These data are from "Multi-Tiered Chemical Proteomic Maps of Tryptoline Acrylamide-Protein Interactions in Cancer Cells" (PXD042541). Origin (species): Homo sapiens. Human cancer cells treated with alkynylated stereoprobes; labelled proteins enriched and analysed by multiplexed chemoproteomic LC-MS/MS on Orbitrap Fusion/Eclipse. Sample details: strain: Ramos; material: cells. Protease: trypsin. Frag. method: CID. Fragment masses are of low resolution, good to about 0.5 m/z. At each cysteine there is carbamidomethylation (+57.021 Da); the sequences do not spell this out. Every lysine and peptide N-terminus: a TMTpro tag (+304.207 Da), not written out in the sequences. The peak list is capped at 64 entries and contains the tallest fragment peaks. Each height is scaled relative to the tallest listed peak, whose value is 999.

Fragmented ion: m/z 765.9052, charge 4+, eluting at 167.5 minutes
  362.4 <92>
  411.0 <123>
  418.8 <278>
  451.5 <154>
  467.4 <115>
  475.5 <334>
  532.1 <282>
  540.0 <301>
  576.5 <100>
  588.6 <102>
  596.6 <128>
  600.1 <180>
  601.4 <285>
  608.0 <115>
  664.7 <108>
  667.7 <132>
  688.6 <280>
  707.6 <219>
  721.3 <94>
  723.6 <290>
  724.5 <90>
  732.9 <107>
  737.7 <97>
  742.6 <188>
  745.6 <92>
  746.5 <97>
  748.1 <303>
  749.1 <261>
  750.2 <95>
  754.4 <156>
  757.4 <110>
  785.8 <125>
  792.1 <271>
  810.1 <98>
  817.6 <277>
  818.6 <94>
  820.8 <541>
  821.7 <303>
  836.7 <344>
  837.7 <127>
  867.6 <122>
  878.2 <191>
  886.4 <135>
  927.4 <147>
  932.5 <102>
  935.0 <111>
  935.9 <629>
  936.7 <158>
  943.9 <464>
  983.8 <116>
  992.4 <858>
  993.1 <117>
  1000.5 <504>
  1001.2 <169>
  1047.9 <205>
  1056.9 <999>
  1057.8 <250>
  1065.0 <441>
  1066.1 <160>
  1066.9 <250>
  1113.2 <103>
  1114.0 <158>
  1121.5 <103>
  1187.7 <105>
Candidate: ITGMLLEIDNSELLHM(ox)LESPESLR, probability 0.60; alternatively ITGM(ox)LLEIDNSELLHMLESPESLR, probability 0.40
Positional isomers that this scan does not fully resolve.
Matched peaks for the leading candidate:
601.4,y5
688.6,y6
817.6,y7
664.7,y11++
721.3,y12++
886.4,y15++
943.9,y16++
1000.5,y17++
1065.0,y18++
1121.5,y19++
748.1,y19+++
576.5,b3
707.6,b4
820.8,b5
867.6,b13++
992.4,b15++
785.8,y13++ or y20+++
818.6,y7 isotope
821.7,b5 isotope